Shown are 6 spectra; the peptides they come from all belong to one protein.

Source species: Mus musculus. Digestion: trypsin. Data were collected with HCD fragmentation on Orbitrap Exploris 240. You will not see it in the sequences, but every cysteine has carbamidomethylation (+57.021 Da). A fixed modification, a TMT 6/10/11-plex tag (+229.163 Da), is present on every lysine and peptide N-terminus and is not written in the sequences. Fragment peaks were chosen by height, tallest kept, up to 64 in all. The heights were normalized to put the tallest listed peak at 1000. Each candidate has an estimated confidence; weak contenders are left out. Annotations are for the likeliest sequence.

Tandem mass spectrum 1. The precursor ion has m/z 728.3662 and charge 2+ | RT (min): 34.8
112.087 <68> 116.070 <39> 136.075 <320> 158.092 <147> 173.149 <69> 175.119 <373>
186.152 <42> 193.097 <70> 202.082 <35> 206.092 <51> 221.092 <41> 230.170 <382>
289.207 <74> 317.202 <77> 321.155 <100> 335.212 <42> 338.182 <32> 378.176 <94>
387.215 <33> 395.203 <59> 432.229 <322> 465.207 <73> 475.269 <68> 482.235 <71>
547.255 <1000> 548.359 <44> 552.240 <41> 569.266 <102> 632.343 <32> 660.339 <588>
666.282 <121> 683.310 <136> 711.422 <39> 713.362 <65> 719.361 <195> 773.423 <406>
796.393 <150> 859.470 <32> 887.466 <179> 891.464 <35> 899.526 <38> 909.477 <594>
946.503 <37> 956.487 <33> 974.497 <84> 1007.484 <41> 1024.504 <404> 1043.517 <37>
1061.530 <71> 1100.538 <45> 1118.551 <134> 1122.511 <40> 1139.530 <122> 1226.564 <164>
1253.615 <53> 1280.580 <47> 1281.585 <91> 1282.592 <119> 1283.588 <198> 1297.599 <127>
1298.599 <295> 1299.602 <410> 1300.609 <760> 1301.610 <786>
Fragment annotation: 175.12 = y1 +R; 338.18 = y2 +Y; 395.20 = y3 +G; 482.24 = y4 +S; 569.27 = y5 +S; 683.31 = y6 +N; 796.39 = y7 +I; 909.48 = y8 +I; 1024.50 = y9 +D; 1139.53 = y10 +D; 317.20 = b1 +S; 432.23 = b2 +D; 547.26 = b3 +D; 660.34 = b4 +I; 773.42 = b5 +I; 887.47 = b6 +N; 974.50 = b7 +S; 1061.53 = b8 +S; 1118.55 = b9 +G; 158.09 = y1-NH3; 321.16 = y2-NH3; 378.18 = y3-NH3; 465.21 = y4-NH3; 552.24 = y5-NH3; 666.28 = y6-NH3; 891.46 = y8-H2O; 1007.48 = y9-NH3; 1122.51 = y10-NH3; 956.49 = b7-H2O; 1043.52 = b8-H2O; 1100.54 = b9-H2O; 289.21 = a1; 632.34 = a4; 859.47 = a6; 946.50 = a7; 719.36 = precursor-H2O²⁺; 193.10 = internal GY-CO; 202.08 = internal NS; 221.09 = internal GY; 112.09 = immonium R-NH3; 136.08 = immonium Y; 230.17 = intact tag
Top hit: SDDIINSSGYR, 99%

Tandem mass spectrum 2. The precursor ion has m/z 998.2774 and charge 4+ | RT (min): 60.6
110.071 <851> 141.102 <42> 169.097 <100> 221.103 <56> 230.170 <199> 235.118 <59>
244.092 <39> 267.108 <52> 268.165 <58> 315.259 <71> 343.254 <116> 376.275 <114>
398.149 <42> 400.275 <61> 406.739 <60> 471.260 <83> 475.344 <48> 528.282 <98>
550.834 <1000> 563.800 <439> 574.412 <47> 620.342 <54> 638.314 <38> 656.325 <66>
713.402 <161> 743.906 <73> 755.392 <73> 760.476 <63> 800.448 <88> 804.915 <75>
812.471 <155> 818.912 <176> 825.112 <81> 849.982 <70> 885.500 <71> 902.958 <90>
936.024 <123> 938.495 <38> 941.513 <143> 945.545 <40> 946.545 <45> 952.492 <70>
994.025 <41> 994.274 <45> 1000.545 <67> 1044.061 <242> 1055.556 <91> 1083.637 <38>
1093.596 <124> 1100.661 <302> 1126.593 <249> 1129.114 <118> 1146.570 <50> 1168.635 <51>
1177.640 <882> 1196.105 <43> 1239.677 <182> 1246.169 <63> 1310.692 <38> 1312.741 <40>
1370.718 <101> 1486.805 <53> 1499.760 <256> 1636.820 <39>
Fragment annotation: 376.28 = y1 +K; 475.34 = y2 +V; 574.41 = y3 +V; 760.48 = y5 +GE; 1100.66 = y8 +PSR; 550.83 = y8²⁺; 1312.74 = y10 +PD; 1486.81 = y12 +SS; 743.91 = y12²⁺; 800.45 = y13²⁺ +I; 849.98 = y14²⁺ +V; 885.50 = y15²⁺ +A; 936.02 = y16²⁺ +T; 1000.55 = y17²⁺ +E; 1044.06 = y18²⁺ +S; 1093.60 = y19²⁺ +V; 1129.11 = y20²⁺ +A; 1177.64 = y21²⁺ +P; 1246.17 = y22²⁺ +H; 1310.69 = y23²⁺ +E; 343.25 = b1 +I; 400.28 = b2 +G; 713.40 = b5 +PSE; 812.47 = b6 +V; 941.51 = b7 +E; 1055.56 = b8 +N; 1126.59 = b9 +A; 1239.68 = b10 +L; 1370.72 = b11 +M; 1499.76 = b12 +E; 1636.82 = b13 +H; 818.91 = b13²⁺; 902.96 = b15²⁺ +PA; 952.49 = b16²⁺ +V; 1146.57 = b20²⁺; 1196.11 = b21²⁺ +V; 1083.64 = y8-NH3; 1168.64 = y21-H2O²⁺; 315.26 = a1; 994.03 = precursor-NH3⁴⁺; 141.10 = internal PA-CO; 169.10 = internal PA; 235.12 = internal HP; 244.09 = internal EN; 267.11 = internal EH; 268.17 = internal PAV; 398.15 = internal MEH; 110.07 = immonium H; 230.17 = intact tag; 994.27 = precursor-NH3⁴⁺ 13C
Top hit: IGPSEVENALMEHPAVSETAVISSPDPSRGEVVK, 99%

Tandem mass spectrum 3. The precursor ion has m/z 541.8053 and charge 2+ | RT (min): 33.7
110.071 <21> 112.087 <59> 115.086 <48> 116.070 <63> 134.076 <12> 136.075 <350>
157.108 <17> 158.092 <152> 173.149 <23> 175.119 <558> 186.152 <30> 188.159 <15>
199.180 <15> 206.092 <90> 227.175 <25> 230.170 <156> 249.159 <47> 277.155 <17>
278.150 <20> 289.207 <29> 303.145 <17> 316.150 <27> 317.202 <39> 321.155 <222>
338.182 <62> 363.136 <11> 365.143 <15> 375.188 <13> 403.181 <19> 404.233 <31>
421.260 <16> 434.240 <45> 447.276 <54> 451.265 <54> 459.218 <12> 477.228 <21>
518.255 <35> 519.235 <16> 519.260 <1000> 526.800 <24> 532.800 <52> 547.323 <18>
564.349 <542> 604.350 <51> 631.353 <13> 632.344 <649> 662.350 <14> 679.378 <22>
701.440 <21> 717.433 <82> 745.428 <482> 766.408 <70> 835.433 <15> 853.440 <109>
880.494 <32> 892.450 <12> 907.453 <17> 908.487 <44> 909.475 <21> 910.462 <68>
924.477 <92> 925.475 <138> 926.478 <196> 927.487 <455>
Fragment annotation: 175.12 = y1 +R; 338.18 = y2 +Y; 451.27 = y3 +L; 564.35 = y4 +I; 679.38 = y5 +D; 766.41 = y6 +S; 317.20 = b1 +S; 404.23 = b2 +S; 519.26 = b3 +D; 632.34 = b4 +I; 745.43 = b5 +L; 908.49 = b6 +Y; 157.11 = y1-H2O; 158.09 = y1-NH3; 321.16 = y2-NH3; 434.24 = y3-NH3; 547.32 = y4-NH3; 662.35 = y5-NH3; 289.21 = a1; 604.35 = a4; 717.43 = a5; 880.49 = a6; 532.80 = precursor-H2O²⁺; 199.18 = internal IL-CO; 227.18 = internal IL; 249.16 = internal LY-CO; 277.16 = internal LY; 316.15 = internal SDI; 112.09 = immonium R-NH3; 136.08 = immonium Y; 230.17 = intact tag
Top hit: SSDILYR, 99%

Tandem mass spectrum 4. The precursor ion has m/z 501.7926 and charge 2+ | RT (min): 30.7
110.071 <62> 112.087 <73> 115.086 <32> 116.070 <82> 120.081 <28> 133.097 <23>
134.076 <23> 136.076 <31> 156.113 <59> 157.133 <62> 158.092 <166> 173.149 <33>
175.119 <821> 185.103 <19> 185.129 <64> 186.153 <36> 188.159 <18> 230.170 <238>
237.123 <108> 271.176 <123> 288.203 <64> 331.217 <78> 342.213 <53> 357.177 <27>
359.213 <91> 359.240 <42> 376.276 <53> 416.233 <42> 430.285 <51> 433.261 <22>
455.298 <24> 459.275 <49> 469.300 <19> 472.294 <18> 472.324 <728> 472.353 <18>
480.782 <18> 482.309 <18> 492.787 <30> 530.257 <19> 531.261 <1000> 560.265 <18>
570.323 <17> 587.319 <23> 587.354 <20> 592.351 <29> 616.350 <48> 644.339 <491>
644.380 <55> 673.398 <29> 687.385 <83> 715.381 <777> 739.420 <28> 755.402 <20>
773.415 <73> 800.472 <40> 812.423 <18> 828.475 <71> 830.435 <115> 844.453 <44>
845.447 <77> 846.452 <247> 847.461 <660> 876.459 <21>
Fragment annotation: 175.12 = y1 +R; 288.20 = y2 +I; 359.24 = y3 +A; 472.32 = y4 +I; 587.35 = y5 +D; 359.21 = b1 +E; 416.23 = b2 +G; 531.26 = b3 +D; 644.34 = b4 +I; 715.38 = b5 +A; 158.09 = y1-NH3; 271.18 = y2-NH3; 342.21 = y3-NH3; 455.30 = y4-NH3; 570.32 = y5-NH3; 331.22 = a1; 616.35 = a4; 687.39 = a5; 492.79 = precursor-H2O²⁺; 157.13 = internal IA-CO; 185.13 = internal IA; 357.18 = internal GDIA; 112.09 = immonium R-NH3; 230.17 = intact tag
Top hit: EGDIAIR, 99%

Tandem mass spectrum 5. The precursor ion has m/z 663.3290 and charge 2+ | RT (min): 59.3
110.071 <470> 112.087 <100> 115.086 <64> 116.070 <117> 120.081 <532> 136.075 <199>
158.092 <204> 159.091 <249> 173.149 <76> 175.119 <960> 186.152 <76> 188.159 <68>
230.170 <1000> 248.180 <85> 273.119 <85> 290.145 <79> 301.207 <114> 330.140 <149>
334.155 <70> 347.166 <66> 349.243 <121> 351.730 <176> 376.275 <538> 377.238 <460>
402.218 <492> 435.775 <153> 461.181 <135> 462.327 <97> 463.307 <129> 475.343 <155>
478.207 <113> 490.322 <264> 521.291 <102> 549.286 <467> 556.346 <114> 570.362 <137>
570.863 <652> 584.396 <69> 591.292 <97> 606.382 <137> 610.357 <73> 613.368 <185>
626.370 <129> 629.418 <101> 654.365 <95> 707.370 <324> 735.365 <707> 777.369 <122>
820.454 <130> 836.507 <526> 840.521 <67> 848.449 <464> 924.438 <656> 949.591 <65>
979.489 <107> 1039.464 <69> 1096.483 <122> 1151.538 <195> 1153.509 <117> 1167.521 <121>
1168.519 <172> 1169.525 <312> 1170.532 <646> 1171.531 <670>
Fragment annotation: 175.12 = y1 +R; 290.15 = y2 +D; 347.17 = y3 +G; 478.21 = y4 +M; 591.29 = y5 +L; 777.37 = y6 +W; 924.44 = y7 +F; 1039.46 = y8 +D; 402.22 = b2 +GD; 549.29 = b3 +F; 735.37 = b4 +W; 848.45 = b5 +L; 979.49 = b6 +M; 1151.54 = b8 +GD; 158.09 = y1-NH3; 273.12 = y2-NH3; 330.14 = y3-NH3; 461.18 = y4-NH3; 521.29 = a3; 707.37 = a4; 820.45 = a5; 112.09 = immonium R-NH3; 120.08 = immonium F; 159.09 = immonium W; 230.17 = intact tag
Top hit: GDFWLMGDR, 99%

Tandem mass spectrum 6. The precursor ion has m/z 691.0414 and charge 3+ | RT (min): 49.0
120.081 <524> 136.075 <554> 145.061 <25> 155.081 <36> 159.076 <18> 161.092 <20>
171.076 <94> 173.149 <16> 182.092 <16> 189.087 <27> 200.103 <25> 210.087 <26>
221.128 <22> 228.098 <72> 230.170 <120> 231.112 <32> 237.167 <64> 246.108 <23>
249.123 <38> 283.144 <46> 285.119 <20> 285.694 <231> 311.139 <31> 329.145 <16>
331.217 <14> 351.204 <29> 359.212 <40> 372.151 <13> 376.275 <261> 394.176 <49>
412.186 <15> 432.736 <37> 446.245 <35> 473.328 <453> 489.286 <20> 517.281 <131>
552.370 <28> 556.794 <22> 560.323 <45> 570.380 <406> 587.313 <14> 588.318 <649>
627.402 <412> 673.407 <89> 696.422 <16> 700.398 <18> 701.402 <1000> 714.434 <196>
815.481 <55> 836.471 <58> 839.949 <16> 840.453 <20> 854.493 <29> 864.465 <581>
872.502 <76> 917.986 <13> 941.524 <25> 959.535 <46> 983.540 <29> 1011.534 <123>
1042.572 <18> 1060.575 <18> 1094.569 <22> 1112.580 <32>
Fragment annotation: 376.28 = y1 +K; 473.33 = y2 +P; 237.17 = y2²⁺; 570.38 = y3 +P; 285.69 = y3²⁺; 627.40 = y4 +G; 714.43 = y5 +S; 815.48 = y6 +T; 872.50 = y7 +G; 959.54 = y8 +S; 1060.58 = y9 +T; 359.21 = b1 +E; 446.25 = b2 +S; 517.28 = b3 +A; 588.32 = b4 +A; 701.40 = b5 +I; 864.47 = b6 +Y; 1011.53 = b7 +F; 1112.58 = b8 +T; 552.37 = y3-H2O; 696.42 = y5-H2O; 854.49 = y7-H2O; 941.52 = y8-H2O; 1042.57 = y9-H2O; 1094.57 = b8-H2O; 331.22 = a1; 489.29 = a3; 560.32 = a4; 673.41 = a5; 836.47 = a6; 983.54 = a7; 145.06 = internal SG; 155.08 = internal GP; 159.08 = internal SA; 161.09 = internal TS-CO; 171.08 = internal TS-H2O; 189.09 = internal TS; 221.13 = internal FT-CO; 228.10 = internal TSG-H2O; 231.11 = internal FT-H2O; 246.11 = internal TSG; 249.12 = internal FT; 283.14 = internal YF-CO; 311.14 = internal YF; 394.18 = internal YFT-H2O; 412.19 = internal YFT; 120.08 = immonium F; 136.08 = immonium Y; 230.17 = intact tag
Top hit: ESAAIYFTSGTSGPPK, 99%

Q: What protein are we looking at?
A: Acyl-coenzyme A synthetase ACSM2, mitochondrial (Acsm2, Q8K0L3).

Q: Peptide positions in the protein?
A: SSDILYR (142-148), ESAAIYFTSGTSGPPK (214-229), EGDIAIR (408-414), GDFWLMGDR (440-448), SDDIINSSGYR (463-473), IGPSEVENALMEHPAVSETAVISSPDPSRGEVVK (474-507).

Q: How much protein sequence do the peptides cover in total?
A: Coverage: 84 of 575 residues, 15%.